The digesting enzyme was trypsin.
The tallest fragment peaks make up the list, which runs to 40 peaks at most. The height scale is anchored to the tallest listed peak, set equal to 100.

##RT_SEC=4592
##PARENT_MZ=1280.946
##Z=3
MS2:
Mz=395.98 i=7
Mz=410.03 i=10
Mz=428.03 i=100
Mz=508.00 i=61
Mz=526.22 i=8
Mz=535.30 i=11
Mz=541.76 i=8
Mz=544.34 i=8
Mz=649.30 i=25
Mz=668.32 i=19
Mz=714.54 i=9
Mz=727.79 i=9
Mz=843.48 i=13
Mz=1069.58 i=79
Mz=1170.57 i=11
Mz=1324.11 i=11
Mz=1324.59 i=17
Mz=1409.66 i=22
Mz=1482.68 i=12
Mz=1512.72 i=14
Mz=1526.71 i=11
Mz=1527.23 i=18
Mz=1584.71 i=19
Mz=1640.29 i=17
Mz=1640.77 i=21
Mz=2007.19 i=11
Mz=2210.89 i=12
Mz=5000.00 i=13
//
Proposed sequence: AFIMVLDSFGIGATEDADRFGDVGADTLGHIAEAC(cam)AK
Reliability: 60%
Precursor neutral mass: 3839.816 Da
Explained peaks: 649.30 is y6, 1170.57 is y11, 1324.11 is y26++, 1482.68 is y29++, 1512.72 is y15, 1640.29 is y32++